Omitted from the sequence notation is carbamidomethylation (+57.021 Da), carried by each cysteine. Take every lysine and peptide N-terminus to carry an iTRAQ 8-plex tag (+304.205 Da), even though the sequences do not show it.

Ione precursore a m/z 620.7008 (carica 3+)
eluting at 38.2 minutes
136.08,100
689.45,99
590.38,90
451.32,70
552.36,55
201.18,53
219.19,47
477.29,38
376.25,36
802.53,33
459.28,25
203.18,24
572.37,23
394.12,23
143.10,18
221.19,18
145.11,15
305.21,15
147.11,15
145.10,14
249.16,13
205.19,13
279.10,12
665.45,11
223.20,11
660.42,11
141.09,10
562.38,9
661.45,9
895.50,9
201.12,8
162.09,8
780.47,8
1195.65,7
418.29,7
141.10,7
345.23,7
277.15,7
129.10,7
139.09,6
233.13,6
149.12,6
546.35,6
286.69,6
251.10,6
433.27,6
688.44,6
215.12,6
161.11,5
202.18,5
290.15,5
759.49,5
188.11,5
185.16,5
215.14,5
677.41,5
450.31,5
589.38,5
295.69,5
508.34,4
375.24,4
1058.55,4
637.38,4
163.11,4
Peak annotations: 451.32 (y1), 552.36 (y2), 665.45 (y3), 780.47 (y4), 895.50 (y5), 1058.55 (y6), 376.25 (b1), 477.29 (b2), 590.38 (b3), 689.45 (b4), 802.53 (b5), 1195.65 (b8), 459.28 (b2-H2O), 572.37 (b3-H2O), 562.38 (a3), 661.45 (a4), 215.14 (internal TL), 249.16 (internal IY-CO), 251.10 (internal YD-CO), 277.15 (internal IY), 279.10 (internal YD), 394.12 (internal YDD), 136.08 (imm. Y), 305.21 (cleaved tag)
ID: ATLVIYDDLTK
Certainty: high
Modified residues: only the fixed ones | Intensity explained: 63% | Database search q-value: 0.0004 | From protein: ATP synthase subunit alpha (atpA, B0JWV1) | Position in protein: 256-266 | Species: Microcystis aeruginosa | Measured neutral mass: 1859.081 Da

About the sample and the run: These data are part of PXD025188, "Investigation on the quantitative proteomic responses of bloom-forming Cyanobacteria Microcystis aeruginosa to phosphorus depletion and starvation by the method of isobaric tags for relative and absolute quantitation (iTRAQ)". Source organism: Microcystis aeruginosa. Recorded for this sample: strain: FACHB-905; material: cells; medium: BG-11 with varied phosphorus; time: 7 days; mixed conditions: phosphorus 5.4 mg/L (2 replicates), 0.054 mg/L (3 replicates), 0 mg/L (3 replicates); fraction: SCX fraction 5. The proteins had been digested by trypsin. Fragmentation: HCD; instrument: Q Exactive HF.